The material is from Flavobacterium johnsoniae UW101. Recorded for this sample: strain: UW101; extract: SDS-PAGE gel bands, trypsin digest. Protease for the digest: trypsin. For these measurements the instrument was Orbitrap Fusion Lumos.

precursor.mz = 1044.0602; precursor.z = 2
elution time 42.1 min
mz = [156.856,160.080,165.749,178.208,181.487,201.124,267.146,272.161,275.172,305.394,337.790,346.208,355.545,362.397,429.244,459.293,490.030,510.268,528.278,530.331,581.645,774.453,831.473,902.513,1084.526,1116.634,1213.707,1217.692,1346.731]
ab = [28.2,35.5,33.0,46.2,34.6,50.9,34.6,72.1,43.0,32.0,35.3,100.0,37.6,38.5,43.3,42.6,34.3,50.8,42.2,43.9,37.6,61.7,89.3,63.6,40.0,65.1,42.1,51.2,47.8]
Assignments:
275.172 y3 +AGK
346.208 y4 +A
459.293 y5 +L
530.331 y6 +A
774.453 y8 +PF
831.473 y9 +G
902.513 y10 +A
1116.634 y12 +LT
1217.692 y13 +T
1346.731 y14 +E
201.124 b2 +TV
272.161 b3 +A
528.278 b6 +ANA
510.268 b6-H2O
Candidates, best first:
#1 TVAANAVNETLTAGPFALAAGK 0.99
Formula: C92H151N25O30; Calculated mass: 2086.1059 Da; Bonds covered: 13 of 21; From protein: Conserved repeat domain protein (Fjoh_2687, A5FGF2); Observed mass: 2086.106 Da